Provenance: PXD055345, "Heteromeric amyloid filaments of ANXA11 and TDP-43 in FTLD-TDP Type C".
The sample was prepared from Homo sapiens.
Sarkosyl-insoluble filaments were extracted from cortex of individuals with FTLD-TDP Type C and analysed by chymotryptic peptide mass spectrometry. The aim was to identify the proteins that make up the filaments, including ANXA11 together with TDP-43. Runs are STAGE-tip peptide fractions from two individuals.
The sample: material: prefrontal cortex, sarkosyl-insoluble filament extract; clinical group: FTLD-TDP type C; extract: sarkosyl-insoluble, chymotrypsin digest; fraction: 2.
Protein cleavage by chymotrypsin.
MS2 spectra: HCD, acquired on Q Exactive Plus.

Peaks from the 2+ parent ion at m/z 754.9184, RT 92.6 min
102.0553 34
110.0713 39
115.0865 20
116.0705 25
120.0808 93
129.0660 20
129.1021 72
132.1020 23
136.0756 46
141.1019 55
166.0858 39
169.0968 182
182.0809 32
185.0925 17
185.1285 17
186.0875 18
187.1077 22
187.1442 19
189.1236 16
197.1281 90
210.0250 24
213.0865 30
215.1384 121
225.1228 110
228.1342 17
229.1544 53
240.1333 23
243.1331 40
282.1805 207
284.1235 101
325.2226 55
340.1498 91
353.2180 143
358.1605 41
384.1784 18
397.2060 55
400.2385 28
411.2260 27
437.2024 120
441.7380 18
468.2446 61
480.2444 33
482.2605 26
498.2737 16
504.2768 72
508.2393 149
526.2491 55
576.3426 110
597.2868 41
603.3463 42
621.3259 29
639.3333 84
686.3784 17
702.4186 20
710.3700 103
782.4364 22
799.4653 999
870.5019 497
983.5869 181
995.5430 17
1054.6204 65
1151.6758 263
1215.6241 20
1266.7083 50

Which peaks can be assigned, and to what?
132.1020 is y1, 504.2768 is y4, 603.3463 is y5, 702.4186 is y6, 799.4653 is y7, 400.2385 is y7++, 870.5019 is y8, 983.5869 is y9, 1054.6204 is y10, 1151.6758 is y11, 576.3426 is y11++, 1266.7083 is y12, 243.1331 is b2, 358.1605 is b3, 526.2491 is b5, 639.3333 is b6, 710.3700 is b7, 782.4364 is y7-NH3, 225.1228 is b2-H2O, 340.1498 is b3-H2O, 437.2024 is b4-H2O, 508.2393 is b5-H2O, 621.3259 is b6-H2O, 102.0553 is a1, 215.1384 is a2, 141.1019 is internal PA-CO, 169.0968 is internal PA, 185.0925 is internal DP-CO, 185.1285 is internal AL, 187.1077 is internal VS, 197.1281 is internal PV, 213.0865 is internal DP, 282.1805 is internal PAL, 284.1235 is internal DPA, 353.2180 is internal PALA, 397.2060 is internal LDPA

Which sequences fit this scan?
ELDPALAPVVSREL
Match confidence: confident, 99%
Runners-up: n/a